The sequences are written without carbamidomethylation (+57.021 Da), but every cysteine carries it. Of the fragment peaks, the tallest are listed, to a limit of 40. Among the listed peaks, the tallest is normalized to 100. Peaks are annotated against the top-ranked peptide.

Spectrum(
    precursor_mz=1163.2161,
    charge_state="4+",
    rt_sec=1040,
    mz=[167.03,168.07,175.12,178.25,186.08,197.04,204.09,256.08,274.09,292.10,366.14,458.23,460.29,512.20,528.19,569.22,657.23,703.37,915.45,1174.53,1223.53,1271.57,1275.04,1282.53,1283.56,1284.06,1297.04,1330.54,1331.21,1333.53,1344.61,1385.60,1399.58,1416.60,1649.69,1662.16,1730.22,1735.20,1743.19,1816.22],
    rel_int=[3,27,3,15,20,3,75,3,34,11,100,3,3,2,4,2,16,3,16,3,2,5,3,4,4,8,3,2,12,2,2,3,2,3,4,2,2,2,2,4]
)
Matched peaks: y1 +R at 175.12; y4 +TAI at 460.29; y6 +QD at 703.37; y8 +PD at 915.45; y8++ at 458.23; ox HexNAc-2H2O at 168.07; ox HexNAc-H2O at 186.08; ox HexNAc at 204.09; ox NeuAc-H2O at 274.09; ox NeuAc at 292.10; ox HexHexNAc at 366.14; ox HexHexNAcFuc at 512.20; ox Hex2HexNAc at 528.19; ox HexHexNAcNeuAc at 657.23; Y1++ at 1271.57; Y1+Fuc++ at 1344.61
Peptide matches:
#1 GLTFQQNASSMCVPDQDTAIR, glycosylated (about 2310 Da of glycan, composition uncertain), taking the precursor as the M+1 isotope peak, 90%

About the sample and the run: The analysed material came from Homo sapiens. Proteins were digested with trypsin. MS instrument: Orbitrap Fusion Lumos | fragmentation: HCD.